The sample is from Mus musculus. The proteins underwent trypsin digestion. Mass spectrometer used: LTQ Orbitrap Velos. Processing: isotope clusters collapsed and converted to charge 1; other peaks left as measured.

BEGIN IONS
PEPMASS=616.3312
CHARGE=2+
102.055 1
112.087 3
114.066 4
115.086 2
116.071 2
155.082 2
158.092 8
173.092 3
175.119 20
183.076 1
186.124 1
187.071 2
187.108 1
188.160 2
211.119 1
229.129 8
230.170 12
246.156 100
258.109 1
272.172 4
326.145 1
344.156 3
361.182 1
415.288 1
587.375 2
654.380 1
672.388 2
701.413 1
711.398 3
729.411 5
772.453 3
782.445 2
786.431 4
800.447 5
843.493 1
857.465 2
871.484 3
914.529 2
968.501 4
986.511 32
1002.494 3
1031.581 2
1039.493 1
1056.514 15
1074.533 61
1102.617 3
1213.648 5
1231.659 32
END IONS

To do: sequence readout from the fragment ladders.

The neutral mass of the precursor (m/z 616.3312, 2+) is 1230.648 Da.

Series: y; read from: C-terminus; start: water plus a proton (19.018):
y1 175.119: +156.101 = R
y2 246.156: +71.037 = A
y3 361.182: +115.026 = D
y(n) 1031.581: +670.399 = a stretch of undetermined residues
y(n) 1102.617: +71.036 = A
From the last y ion to the whole peptide (MH+): 129.04 = E

b series, N-terminal residue first, counted from a proton (1.007):
b(n) 258.109: +257.102 = perhaps A + W, or E + Q (order unknown)
b(n) 672.388: +414.279 = perhaps G + K(+229.16) (order unknown)
b(n) 729.411: +57.023 = G
b(n) 800.447: +71.036 = A
b(n) 871.484: +71.037 = A
b(n) 986.511: +115.027 = D
From the last b ion to the whole peptide (MH+, less water): 227.13 = perhaps A + R, or L/I + N, or Q + V (order unknown)

Between the cleavages of b 258.109 and y 1031.581, by the precursor mass: 57.03 = G

These steps get as far as EAG<414.279>GAADAR, leaving the gaps open.

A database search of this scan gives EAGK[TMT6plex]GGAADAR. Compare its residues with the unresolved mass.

414.279 = K[TMT6plex]G (calculated 414.279)
Peptide mass: 1230.652 Da (calculated).

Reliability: near certain
Labelled peaks: 175.119 (y1 +R) | 246.156 (y2 +A) | 361.182 (y3 +D) | 1031.581 (y9) | 1102.617 (y10 +A) | 258.109 (b3 +EAG) | 672.388 (b5 +K[TMT6plex]G) | 729.411 (b6 +G) | 800.447 (b7 +A) | 871.484 (b8 +A) | 986.511 (b9 +D) | 158.092 (y1-17) | 229.129 (y2-17) | 344.156 (y3-17) | 183.076 (b2-18) | 654.380 (b5-18) | 711.398 (b6-18) | 968.501 (b9-18) | 102.055 (a1) | 173.092 (a2) | 701.413 (a6) | 772.453 (a7) | 843.493 (a8) | 1231.659 (precursor) | 187.071 (int. AD) | 415.288 (int. GK[TMT6plex]) | 112.087 (imm. R-17) | 230.170 (tag ion)